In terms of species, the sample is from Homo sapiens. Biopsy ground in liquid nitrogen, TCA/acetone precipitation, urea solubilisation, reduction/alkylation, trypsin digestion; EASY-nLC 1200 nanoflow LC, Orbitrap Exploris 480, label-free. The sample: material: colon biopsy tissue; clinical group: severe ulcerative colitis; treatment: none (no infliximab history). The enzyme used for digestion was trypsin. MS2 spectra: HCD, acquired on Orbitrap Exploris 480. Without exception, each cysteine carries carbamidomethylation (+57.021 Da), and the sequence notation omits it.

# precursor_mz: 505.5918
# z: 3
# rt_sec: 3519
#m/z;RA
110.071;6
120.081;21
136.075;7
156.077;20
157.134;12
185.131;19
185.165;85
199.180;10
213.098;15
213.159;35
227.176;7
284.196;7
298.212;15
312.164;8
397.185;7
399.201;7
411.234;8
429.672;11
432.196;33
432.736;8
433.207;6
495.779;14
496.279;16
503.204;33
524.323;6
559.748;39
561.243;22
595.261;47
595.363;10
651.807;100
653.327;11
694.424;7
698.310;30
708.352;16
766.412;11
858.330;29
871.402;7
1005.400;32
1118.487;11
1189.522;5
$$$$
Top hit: VLLALFCHEPCR
Estimated probability: 0.99
Alternative assignments: none found
Modifications: only the fixed ones | Calculated mass: 1513.7534 Da | Backbone bonds with an ion: 9 of 11 | Protein's organism: Homo sapiens | Stretches of unproven order: P10-R12
Matched peaks:
mz,ion
651.807,y10(2+)
185.165,a2
595.261,y9(2+)
559.748,y8(2+)
213.159,b2
503.204,y7(2+)
432.196,y3
1005.400,y7
698.310,y5
858.330,y6
561.243,y4
120.081,imm(F)
708.352,y11(2+)
298.212,int(LLA)
429.672,y6(2+)
1118.487,y8
199.180,int(LL-28)
227.176,int(LL)
110.071,imm(H)
1189.522,y9